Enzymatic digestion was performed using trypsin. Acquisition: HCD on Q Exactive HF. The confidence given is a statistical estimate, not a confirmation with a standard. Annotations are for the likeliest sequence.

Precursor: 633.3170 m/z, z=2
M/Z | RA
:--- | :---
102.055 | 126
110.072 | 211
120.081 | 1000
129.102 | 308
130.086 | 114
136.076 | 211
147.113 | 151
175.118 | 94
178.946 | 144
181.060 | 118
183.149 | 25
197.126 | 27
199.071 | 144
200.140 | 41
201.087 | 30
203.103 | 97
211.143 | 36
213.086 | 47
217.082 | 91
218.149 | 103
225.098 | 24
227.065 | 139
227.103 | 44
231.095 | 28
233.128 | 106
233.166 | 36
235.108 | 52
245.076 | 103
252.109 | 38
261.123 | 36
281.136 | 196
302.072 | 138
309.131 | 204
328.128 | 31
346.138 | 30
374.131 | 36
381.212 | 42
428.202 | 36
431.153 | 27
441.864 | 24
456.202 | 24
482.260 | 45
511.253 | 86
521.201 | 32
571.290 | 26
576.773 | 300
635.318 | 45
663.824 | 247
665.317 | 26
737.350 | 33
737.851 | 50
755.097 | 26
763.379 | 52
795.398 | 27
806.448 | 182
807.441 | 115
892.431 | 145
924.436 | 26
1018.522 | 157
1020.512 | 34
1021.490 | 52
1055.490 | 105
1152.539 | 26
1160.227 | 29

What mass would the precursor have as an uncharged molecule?
The value is 1264.619 Da, the product of (m/z − 1.00728) and 2.

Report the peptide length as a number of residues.
Residue count: 11.

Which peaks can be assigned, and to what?
y1 +K = 147.113, y7 = 763.379, y8 +E = 892.431, y9 +Y = 1055.490, y10 +P = 1152.539, y10^2 = 576.773, b2 +IP = 211.143, y1-H2O = 129.102, y1-NH3 = 130.086, a2 = 183.149, imm(E) = 102.055, imm(Y) = 136.076

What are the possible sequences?
  IPYEEIESGTK | very high, 99%

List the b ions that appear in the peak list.
b2.

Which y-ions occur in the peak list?
y1, y7, y8, y9 and y10.

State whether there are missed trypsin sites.
Zero missed sites.